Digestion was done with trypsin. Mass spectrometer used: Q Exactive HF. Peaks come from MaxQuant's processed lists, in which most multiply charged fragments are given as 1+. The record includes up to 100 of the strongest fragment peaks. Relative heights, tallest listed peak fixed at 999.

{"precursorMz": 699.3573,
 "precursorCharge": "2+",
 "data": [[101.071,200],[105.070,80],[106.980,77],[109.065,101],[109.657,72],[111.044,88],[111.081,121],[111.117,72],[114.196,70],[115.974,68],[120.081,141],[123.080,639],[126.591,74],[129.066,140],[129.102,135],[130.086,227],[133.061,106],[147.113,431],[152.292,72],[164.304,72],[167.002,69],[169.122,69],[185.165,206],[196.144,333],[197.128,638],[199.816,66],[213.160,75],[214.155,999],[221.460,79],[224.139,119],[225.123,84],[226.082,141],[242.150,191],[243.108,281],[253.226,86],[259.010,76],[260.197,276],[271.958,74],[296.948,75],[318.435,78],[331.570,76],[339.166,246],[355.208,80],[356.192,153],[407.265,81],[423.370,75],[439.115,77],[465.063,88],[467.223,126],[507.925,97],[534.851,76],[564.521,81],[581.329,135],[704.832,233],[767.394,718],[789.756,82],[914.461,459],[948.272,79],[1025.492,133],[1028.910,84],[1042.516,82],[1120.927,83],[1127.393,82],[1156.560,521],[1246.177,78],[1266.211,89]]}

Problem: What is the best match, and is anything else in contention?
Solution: QINQFGESSFIK
Confidence in the match: confident
Close rivals: none in contention

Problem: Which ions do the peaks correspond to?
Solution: 101.071 = a1; 120.081 = imm. F; 129.102 = y1-H2O; 130.086 = y1-NH3; 147.113 = y1; 214.155 = a2; 224.139 = b2-H2O; 225.123 = b2-NH3; 242.150 = b2; 243.108 = NQ internal; 260.197 = y2; 339.166 = b3-NH3; 356.192 = b3; 407.265 = y3; 467.223 = b4-NH3; 581.329 = y5; 767.394 = y7; 914.461 = y8; 1025.492 = y9-NH3; 1042.516 = y9; 1156.560 = y10

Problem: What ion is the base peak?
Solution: The ion a2 accounts for m/z 214.155: the first 2 residues (QI), charge 1+, minus CO.